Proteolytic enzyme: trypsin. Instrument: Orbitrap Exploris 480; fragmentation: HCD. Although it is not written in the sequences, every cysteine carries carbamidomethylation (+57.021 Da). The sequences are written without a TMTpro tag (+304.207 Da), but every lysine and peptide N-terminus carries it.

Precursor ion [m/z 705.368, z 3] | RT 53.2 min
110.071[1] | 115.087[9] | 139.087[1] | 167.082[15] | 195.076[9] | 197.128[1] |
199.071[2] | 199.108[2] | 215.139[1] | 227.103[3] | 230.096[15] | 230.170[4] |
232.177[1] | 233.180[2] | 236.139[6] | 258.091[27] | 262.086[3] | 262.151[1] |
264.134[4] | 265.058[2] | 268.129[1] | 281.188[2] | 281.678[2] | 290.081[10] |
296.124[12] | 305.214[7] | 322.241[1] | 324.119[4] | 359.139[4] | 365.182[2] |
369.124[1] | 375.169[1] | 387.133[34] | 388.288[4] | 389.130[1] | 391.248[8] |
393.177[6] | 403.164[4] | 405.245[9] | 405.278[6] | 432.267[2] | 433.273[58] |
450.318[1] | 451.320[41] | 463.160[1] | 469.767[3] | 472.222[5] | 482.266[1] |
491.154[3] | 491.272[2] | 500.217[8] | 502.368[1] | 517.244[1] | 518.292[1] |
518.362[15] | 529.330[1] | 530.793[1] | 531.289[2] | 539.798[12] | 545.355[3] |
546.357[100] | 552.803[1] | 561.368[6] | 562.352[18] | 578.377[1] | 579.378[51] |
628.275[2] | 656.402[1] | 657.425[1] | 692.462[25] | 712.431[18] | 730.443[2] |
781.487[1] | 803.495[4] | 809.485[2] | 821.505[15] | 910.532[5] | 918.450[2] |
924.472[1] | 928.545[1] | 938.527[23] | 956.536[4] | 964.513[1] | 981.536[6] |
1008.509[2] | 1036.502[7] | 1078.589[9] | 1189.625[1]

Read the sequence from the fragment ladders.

From precursor m/z 705.368 and charge 3+, the neutral mass comes to 2113.082 Da.

y series (read from the C-terminus; start 19.018, water plus a proton):
y1 451.320: +432.302 = K(+304.21)
y2 579.378: +128.058 = Q
y3 692.462: +113.084 = L/I
y4 821.505: +129.043 = E
y5 981.536: +160.031 = C(+57.02)
y6 1078.589: +97.053 = P
From the end of the y ladder to the whole peptide (MH+): 1035.50 = unidentified residues

b series (read from the N-terminus; start 1.007, a proton):
b1 433.273: +432.266 = Q with the terminal +304.21
b2 546.357: +113.084 = L/I
b? 1036.502: +490.145 = unidentified residues

So far the sequence reads QL<gap 490.145>PCELQK, with masses in place of the unread parts. L is written for L/I.

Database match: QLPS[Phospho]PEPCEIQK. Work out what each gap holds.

490.145 Da is PS[Phospho]PE, whose residues add up to 490.146.
Its calculated mass is 2113.078 Da, and the precursor gives 2113.082.

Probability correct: 99%
Matched peaks:
y1 451.320
y2 579.378
y3 692.462
y4 821.505
y5 981.536
y5(2+) 491.272
y6 1078.589
y6(2+) 539.798
b1 433.273
b2 546.357
b6 1036.502
y2-18 561.368
y2-17 562.352
y2-17(2+) 281.678
y4-18 803.495
y5-17 964.513
y5-18(2+) 482.266
y6-18(2+) 530.793
y6-17(2+) 531.289
y7-18 1189.625
b2-17 529.330
b4-98 712.431
b5-98 809.485
b6-98 938.527
a1 405.278
a2 518.362
a6 1008.509
internal-PE-28 199.108
internal-PE 227.103
internal-PC-28 230.096
internal-PC 258.091
internal-CE-28 262.086
internal-PS[Phospho] 265.058
internal-CE 290.081
internal-EPC-18 369.124
internal-EPC 387.133
internal-CEI 403.164
internal-PS[Phospho]PE 491.154
internal-PCEI 500.217
internal-PCEIQ 628.275
intact tag 305.214